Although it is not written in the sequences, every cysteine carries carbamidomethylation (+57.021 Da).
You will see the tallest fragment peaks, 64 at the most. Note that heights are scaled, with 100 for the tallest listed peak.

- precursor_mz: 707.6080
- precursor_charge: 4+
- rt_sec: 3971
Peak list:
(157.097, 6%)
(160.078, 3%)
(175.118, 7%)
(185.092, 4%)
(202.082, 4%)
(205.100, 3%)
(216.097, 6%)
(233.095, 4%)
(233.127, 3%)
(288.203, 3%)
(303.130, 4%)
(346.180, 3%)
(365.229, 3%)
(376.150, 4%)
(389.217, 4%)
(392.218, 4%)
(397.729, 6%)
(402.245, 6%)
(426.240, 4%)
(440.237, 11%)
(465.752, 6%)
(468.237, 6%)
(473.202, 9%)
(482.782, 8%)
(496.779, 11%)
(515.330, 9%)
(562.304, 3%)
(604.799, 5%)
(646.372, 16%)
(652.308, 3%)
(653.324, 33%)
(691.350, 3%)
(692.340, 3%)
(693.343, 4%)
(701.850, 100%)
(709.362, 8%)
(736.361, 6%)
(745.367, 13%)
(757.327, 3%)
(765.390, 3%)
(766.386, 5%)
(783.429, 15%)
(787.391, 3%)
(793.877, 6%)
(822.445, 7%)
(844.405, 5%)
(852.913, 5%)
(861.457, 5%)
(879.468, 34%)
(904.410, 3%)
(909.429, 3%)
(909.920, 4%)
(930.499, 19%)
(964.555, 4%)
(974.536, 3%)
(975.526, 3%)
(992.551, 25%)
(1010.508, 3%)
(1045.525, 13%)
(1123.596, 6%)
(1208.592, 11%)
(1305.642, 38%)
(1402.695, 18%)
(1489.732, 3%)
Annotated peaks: 175.118 y1 +R | 288.203 y2 +L | 402.245 y3 +N | 515.330 y4 +L | 646.372 y5 +M | 783.429 y6 +H | 392.218 y6^2 | 930.499 y7 +F | 465.752 y7^2 | 1045.525 y8 +D | 1208.592 y9 +Y | 604.799 y9^2 | 1305.642 y10 +P | 653.324 y10^2 | 1402.695 y11 +P | 701.850 y11^2 | 468.237 y11^3 | 1489.732 y12 +S | 745.367 y12^2 | 852.913 y14^2 +TN | 992.551 b9 | 496.779 b9^2 | 1123.596 b10 +M | 562.304 b10^2 | 693.343 y11-NH3^2 | 736.361 y12-H2O^2 | 793.877 y13-NH3^2 | 844.405 y14-NH3^2 | 909.429 y15-H2O^2 | 909.920 y15-NH3^2 | 974.536 b9-H2O | 975.526 b9-NH3 | 964.555 a9 | 157.097 internal GV | 185.092 internal SP | 202.082 internal NS | 205.100 internal MT-CO | 216.097 internal NT | 233.095 internal MT | 303.130 internal TNS | 376.150 internal PYD | 473.202 internal PPYD | 757.327 internal PPYDFH
Sequence: KLHENTIGVMTNSPPYDFHMLNLR
ID confidence: confident, 99%
PTMs: none; Molecular formula: C125H195N35O36S2; Calculated monoisotopic mass: 2826.3945 Da; Explained intensity: 79%; Bonds covered: 14 of 23; Measured neutral mass: 2826.403 Da; Peptide ends: one end was not made by the enzyme; Stretches of unproven order: K1-V9, T11-N12

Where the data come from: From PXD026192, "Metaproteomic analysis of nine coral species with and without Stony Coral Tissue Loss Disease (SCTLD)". Conditions of this sample: organism: Meandrina meandrites; material: coral nubbin (tissue with skeleton). Protease for the digest: trypsin. Run on Orbitrap Fusion Lumos.